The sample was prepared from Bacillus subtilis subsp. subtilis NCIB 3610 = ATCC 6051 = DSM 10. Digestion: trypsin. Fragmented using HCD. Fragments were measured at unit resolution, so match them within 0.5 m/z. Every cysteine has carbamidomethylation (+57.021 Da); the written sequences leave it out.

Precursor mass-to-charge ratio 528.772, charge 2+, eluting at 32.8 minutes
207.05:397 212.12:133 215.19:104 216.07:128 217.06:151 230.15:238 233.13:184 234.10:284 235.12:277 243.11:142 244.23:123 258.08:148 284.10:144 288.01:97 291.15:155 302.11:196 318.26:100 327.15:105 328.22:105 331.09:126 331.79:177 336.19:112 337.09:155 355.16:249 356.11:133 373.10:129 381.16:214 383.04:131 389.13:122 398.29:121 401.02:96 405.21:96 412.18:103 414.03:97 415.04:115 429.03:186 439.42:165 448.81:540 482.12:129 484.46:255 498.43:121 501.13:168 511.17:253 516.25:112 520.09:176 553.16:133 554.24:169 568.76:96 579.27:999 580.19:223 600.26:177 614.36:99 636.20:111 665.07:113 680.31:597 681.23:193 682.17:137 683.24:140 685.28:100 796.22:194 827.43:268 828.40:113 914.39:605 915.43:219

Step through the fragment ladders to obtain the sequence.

Neutral mass 1055.529 Da (precursor m/z 528.772, 2+).

Start at 19.018 (water plus a proton) and follow the y series from the C-terminus:
y2 234.10: +215.08 = a gap that fits K/Q + S, or N + T (order open)
y3 381.16: +147.06 = F
y4 482.12: +100.96 = T
y5 579.27: +97.15 = P
y6 680.31: +101.04 = T
y7 827.43: +147.12 = F
y8 914.39: +86.96 = S
The gap from the last y ion to the whole peptide (MH+) is 142.15, which corresponds to maybe A + A

Partial sequence: <142.15>SFTPTF<215.08>.

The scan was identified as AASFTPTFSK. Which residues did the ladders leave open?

AA accounts for the 142.15 gap (calc. 142.074).
SK accounts for the 215.08 gap (calc. 215.127).
Whole peptide: calculated 1055.529 Da, measured 1055.529.

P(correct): 0.99
Peak annotations: 234.10 = y(2), 381.16 = y(3), 482.12 = y(4), 579.27 = y(5), 680.31 = y(6), 827.43 = y(7), 914.39 = y(8), 230.15 = b(3), 216.07 = y(2)-H2O, 217.06 = y(2)-NH3, 448.81 = y(8)-H2O++, 212.12 = b(3)-H2O, 580.19 = y(5) M+1, 681.23 = y(6) M+1, 828.40 = y(7) M+1, 915.43 = y(8) M+1